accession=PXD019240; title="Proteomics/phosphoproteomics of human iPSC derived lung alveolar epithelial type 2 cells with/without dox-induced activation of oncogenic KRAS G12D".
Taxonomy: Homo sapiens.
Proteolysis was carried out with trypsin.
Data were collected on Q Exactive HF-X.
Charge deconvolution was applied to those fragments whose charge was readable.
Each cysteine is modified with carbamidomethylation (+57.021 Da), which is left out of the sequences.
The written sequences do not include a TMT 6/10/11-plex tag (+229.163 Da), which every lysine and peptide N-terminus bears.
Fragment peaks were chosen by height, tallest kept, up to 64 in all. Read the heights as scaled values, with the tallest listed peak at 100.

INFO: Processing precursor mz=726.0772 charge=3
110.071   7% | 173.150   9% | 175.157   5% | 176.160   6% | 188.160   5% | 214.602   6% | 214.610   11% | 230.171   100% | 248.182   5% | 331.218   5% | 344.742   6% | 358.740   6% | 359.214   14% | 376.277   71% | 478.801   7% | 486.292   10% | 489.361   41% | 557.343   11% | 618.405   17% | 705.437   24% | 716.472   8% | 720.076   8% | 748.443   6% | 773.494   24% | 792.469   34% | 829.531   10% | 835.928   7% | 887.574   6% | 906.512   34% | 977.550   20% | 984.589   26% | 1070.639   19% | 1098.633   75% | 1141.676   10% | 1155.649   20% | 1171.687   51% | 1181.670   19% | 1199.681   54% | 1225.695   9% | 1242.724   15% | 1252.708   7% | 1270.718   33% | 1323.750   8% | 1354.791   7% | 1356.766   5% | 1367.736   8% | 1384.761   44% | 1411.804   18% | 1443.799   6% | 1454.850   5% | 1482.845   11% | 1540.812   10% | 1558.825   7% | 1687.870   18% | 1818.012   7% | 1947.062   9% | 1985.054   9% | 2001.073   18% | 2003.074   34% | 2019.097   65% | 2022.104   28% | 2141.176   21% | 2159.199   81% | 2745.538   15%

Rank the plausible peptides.
EKGPNNTANSSEIK
Confidence: confident

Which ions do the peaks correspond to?
| m/z | ion |
|---|---|
| 376.28 | y1 |
| 489.36 | y2 |
| 618.41 | y3 |
| 705.44 | y4 |
| 792.47 | y5 |
| 906.51 | y6 |
| 977.55 | y7 |
| 1818.01 | y13 |
| 359.21 | b1 |
| 716.47 | b2 |
| 358.74 | b2^2 |
| 773.49 | b3 |
| 984.59 | b5 |
| 1098.63 | b6 |
| 1199.68 | b7 |
| 1270.72 | b8 |
| 1384.76 | b9 |
| 1558.83 | b11 |
| 1687.87 | b12 |
| 1181.67 | b7-H2O |
| 1252.71 | b8-H2O |
| 1367.74 | b9-NH3 |
| 1540.81 | b11-H2O |
| 835.93 | b12-NH3^2 |
| 331.22 | a1 |
| 1070.64 | a6 |
| 1171.69 | a7 |
| 1242.72 | a8 |
| 1356.77 | a9 |
| 720.08 | precursor-H2O^3 |
| 230.17 | tag ion |

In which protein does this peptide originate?
Zinc finger protein 800 (ZNF800, Q2TB10), residues 394 to 407.

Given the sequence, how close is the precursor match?
With a calculated m/z of 726.0774, the error comes to -0.3 ppm.

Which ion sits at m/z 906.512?
The peak at m/z 906.512 is assigned to y6, which represents the last 6 residues (NSSEIK), charge 1+.